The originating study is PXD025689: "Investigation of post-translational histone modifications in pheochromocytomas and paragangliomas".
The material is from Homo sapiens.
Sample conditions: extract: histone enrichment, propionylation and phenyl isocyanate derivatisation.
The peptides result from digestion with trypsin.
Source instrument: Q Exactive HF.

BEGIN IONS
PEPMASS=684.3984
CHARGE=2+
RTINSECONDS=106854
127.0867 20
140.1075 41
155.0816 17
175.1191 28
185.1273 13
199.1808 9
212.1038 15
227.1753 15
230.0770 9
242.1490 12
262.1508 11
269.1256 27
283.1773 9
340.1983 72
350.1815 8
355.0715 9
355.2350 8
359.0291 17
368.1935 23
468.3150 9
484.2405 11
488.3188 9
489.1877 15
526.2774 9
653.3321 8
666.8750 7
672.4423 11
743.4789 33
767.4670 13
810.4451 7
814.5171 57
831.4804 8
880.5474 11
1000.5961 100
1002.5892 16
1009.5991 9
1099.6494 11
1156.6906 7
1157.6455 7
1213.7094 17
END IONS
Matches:
1. GPGGVWAAK[+56.0262]LISR - probable
Modified residues: propionylation on K9
Mass error: +7.4 ppm
Bonds covered: 10 of 12
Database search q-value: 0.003
Taxon: Homo sapiens
Stretches of unproven order: G1-P2
Matched peaks: 127.0867 a2; 155.0816 b2; 175.1191 y1; 199.1808 int(LI-28); 212.1038 b3; 227.1753 int(LI); 262.1508 y2; 269.1256 b4; 340.1983 a5; 350.1815 b5-18; 368.1935 b5; 488.3188 y4; 672.4423 y5; 743.4789 y6; 814.5171 y7; 1000.5961 y8; 1156.6906 y10; 1213.7094 y11